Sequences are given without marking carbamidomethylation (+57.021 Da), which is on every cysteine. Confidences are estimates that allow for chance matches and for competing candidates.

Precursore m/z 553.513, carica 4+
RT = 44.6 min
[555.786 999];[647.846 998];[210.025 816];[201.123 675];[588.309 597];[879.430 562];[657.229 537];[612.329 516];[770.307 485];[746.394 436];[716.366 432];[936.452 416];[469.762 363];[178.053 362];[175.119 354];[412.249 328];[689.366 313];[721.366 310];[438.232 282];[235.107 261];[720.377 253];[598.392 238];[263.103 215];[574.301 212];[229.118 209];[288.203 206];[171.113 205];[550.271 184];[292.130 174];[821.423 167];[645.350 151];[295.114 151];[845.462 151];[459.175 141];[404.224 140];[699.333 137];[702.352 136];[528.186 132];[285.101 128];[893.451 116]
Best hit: M(+15.99)HQDELM(+15.99)ALGDDELIHRR
Certainty: 99%
Modified residues: oxidation on M1 and oxidation on M7
Cleavages seen: 10 of 17
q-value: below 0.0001
Source protein: carbonic anhydrase (Esi_0368_0022, D8LLJ1)
Species: Ectocarpus siliculosus
Precursor neutral mass: 2210.023 Da
Stretches of unproven order: M1-H2, Q3-D4, G10-D11, E13-R17
Fragment assignments:
y1: 175.119
b2: 285.101
y6++: 412.249
b7++: 459.175
y7++: 469.762
b4: 528.186
y9++: 555.786
y10++: 612.329
y11++: 647.846
b5: 657.229
y12-CH4SO++: 689.366
y12++: 721.366
b6: 770.307

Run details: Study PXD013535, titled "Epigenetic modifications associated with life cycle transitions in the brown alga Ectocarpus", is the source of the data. Derived from Ectocarpus siliculosus. The sample: strain: Ec32; material: histones from isolated nuclei; extract: acid-extracted histones, SDS-PAGE gel band, protease digest. The protease here was trypsin. Acquisition details: instrument Q Exactive HF-X, fragmentation HCD.